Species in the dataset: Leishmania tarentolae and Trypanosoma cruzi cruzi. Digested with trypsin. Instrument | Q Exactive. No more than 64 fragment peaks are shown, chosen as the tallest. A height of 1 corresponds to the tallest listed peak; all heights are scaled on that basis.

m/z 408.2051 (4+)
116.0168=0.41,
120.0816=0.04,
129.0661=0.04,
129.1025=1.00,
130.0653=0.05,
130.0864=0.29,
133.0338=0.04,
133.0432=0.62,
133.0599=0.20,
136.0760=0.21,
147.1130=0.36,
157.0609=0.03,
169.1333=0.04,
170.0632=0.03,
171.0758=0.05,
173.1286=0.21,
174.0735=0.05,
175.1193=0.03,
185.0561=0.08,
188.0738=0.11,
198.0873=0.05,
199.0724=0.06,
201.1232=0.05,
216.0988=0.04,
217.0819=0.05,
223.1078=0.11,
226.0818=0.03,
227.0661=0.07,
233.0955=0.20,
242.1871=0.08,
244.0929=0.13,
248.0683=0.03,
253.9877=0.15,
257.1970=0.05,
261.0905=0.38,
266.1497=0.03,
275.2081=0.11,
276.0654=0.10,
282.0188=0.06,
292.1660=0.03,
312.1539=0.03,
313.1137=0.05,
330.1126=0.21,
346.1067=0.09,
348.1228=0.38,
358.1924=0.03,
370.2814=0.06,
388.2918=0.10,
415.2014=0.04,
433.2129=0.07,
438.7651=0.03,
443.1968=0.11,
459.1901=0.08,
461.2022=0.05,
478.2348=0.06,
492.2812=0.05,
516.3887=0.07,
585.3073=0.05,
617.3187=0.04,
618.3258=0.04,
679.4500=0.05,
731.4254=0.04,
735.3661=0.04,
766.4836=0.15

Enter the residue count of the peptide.
Peptide length = 13 residues.

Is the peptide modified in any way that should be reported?
Yes, it carries carbamidomethylation on C5.

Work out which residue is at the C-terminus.
Lysine, i.e. K.

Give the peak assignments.
147.1130,y1
275.2081,y2
388.2918,y3
516.3887,y4
679.4500,y5
766.4836,y6
585.3073,y9++
261.0905,b2
348.1228,b3
461.2022,b4
129.1025,y1-H2O
130.0864,y1-NH3
257.1970,y2-H2O
370.2814,y3-H2O
438.7651,y7-H2O++
330.1126,b3-H2O
443.1968,b4-H2O
233.0955,a2
433.2129,a4
492.2812,SYKL internal
133.0432,Imm-C(cam)
136.0760,Imm-Y

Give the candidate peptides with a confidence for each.
1) MESLC(+57.02)DQSYKLKK [99%]